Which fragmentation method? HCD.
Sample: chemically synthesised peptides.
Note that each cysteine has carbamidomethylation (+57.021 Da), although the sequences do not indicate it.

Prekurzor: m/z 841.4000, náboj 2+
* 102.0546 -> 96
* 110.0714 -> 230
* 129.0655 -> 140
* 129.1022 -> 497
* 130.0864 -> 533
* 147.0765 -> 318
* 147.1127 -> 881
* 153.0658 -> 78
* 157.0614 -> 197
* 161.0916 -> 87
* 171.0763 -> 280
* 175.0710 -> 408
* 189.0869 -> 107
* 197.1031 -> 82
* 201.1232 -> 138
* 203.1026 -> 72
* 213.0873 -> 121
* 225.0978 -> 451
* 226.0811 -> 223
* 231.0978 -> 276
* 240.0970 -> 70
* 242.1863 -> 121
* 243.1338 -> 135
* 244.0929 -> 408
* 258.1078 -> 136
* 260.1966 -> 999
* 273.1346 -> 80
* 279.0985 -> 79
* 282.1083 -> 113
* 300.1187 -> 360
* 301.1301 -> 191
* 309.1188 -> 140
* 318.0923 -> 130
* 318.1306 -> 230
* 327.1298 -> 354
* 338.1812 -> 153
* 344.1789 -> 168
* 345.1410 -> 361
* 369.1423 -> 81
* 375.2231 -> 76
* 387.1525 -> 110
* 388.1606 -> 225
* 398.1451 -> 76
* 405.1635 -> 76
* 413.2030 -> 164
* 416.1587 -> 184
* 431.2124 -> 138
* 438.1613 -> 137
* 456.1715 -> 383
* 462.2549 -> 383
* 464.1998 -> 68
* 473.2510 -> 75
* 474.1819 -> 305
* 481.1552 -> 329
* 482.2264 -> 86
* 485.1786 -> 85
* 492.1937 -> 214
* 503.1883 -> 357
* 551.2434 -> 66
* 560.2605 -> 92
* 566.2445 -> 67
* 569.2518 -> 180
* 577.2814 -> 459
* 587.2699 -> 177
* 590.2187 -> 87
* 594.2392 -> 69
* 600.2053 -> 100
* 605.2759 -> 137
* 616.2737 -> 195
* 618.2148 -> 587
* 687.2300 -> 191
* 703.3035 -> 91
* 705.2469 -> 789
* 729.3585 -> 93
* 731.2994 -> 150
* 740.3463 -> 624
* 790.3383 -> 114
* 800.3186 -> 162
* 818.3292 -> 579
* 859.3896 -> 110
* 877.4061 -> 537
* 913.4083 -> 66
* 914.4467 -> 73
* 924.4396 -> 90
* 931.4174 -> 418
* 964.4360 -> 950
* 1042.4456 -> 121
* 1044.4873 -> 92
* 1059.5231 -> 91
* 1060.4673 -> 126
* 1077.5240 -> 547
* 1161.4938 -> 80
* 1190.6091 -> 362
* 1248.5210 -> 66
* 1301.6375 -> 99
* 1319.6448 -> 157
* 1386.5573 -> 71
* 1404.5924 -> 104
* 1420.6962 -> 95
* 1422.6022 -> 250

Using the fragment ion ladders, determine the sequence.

The precursor has m/z 841.4000 and charge 2+, which gives a neutral mass of 1680.785 Da.

y ladder, starting at 19.018 for water plus a proton, read from the C-terminus:
y1 147.1127: +128.0949 = K
y2 260.1966: +113.0839 = L/I
y3 375.2231: +115.0265 = D
y4 462.2549: +87.0318 = S
y5 577.2814: +115.0265 = D
y6 740.3463: +163.0649 = Y
y7 877.4061: +137.0598 = H
y8 964.4360: +87.0299 = S
y9 1077.5240: +113.0880 = L/I
y10 1190.6091: +113.0851 = L/I
y11 1319.6448: +129.0357 = E
y12 1420.6962: +101.0514 = T
Gap between the last y ion and the whole peptide (MH+): 261.10 = a gap, perhaps C(+57.02) + T, or F + N, or M(+15.99) + N

From the N-terminus, the b series, with one proton (1.007) as its origin:
b2 175.0710: +174.0637 = a mass that would fit S + S
b(n) 492.1937: +317.1227 = a gap, perhaps M + W
b(n) 605.2759: +113.0822 = L/I
b(n) 1422.6022: +817.3263 = a stretch that the mass alone does not identify
Gap from the last b ion to MH+ - H2O: 241.18 = a gap, perhaps K + L/I

Across the two ladders, b 175.0710 to the complement of y 1420.6962: 87.03 = S

Reading, N- to C-terminus: [174.0637]STELLSHYDSDLK (unresolved stretches are given as masses). L is written for L/I.

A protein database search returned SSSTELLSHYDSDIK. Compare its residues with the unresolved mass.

174.0637: SS, 174.064 by calculation
Calculated mass 1680.784 Da; observed 1680.785 Da.

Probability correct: 0.99
Ion assignments: {"imm(E)": 102.0546, "imm(H)": 110.0714, "y1-H2O": 129.1022, "y1-NH3": 130.0864, "a2": 147.0765, "y1": 147.1127, "b2-H2O": 157.0614, "int ST-CO": 161.0916, "int ST-H2O": 171.0763, "b2": 175.0710, "int ST": 189.0869, "int SH-CO": 197.1031, "int LS": 201.1232, "int TE-CO": 203.1026, "int TE-H2O": 213.0873, "int SH": 225.0978, "int TE": 231.0978, "y2-H2O": 242.1863, "int EL": 243.1338, "b3-H2O": 244.0929, "y2": 260.1966, "int HY-CO": 273.1346, "int YD": 279.0985, "int STE-H2O": 300.1187, "int HY": 301.1301, "int DSD": 318.0923, "int STE": 318.1306, "int LSH": 338.1812, "int TEL": 344.1789, "b4-H2O": 345.1410, "y3": 375.2231, "int SHY": 388.1606, "int SSTE": 405.1635, "int HYD": 416.1587, "int STEL": 431.2124, "y4": 462.2549, "a5": 464.1998, "b5-H2O": 474.1819, "int YDSD": 481.1552, "b5": 492.1937, "int SHYD": 503.1883, "y5-NH3": 560.2605, "y5": 577.2814, "b6-H2O": 587.2699, "b6": 605.2759, "y6": 740.3463, "y7-H2O": 859.3896, "y7": 877.4061, "b9-H2O": 924.4396, "y8": 964.4360, "y9": 1077.5240, "y10": 1190.6091, "y11-H2O": 1301.6375, "y11": 1319.6448, "b13-H2O": 1404.5924, "y12": 1420.6962, "b13": 1422.6022}